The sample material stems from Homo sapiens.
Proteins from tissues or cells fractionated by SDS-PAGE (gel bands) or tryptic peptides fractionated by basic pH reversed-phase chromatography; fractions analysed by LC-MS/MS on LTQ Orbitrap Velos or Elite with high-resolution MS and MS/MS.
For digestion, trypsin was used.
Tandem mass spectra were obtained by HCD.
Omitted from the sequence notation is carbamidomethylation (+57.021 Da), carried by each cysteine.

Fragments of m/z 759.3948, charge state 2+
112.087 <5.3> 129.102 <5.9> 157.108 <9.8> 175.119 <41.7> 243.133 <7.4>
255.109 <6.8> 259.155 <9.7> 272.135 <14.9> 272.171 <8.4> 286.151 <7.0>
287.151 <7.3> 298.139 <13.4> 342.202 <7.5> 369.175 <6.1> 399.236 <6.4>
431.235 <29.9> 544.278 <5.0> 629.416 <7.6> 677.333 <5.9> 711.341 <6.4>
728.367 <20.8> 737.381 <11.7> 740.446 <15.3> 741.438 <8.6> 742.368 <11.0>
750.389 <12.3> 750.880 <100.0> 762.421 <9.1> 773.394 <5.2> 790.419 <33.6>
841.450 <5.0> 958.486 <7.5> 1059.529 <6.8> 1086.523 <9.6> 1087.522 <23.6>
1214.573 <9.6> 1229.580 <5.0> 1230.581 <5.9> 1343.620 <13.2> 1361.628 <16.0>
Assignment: RFQGSTLPAEAANR (probable, 90%)
Modified residues: none | Theoretical neutral mass: 1516.7746 Da | Precursor error: +0.3 ppm | Intensity explained: 61% | Protein's organism: Homo sapiens | Observed mass: 1516.775 Da | Order not shown by the fragments: R1-T6, P8-E10, A11-N13
Annotated peaks:
mz,ion
112.09,Imm-R-NH3
157.11,y1-H2O
175.12,y1
272.14,y2-NH3
287.15,b2-NH3
298.14,internal PAE
369.18,internal PAEA
431.24,y4
544.28,b10++
677.33,b6
711.34,y7-NH3
728.37,y7
750.39,precursor-H2O++
750.88,precursor-NH3++
762.42,a7
773.39,b7-NH3
790.42,b7
841.45,y8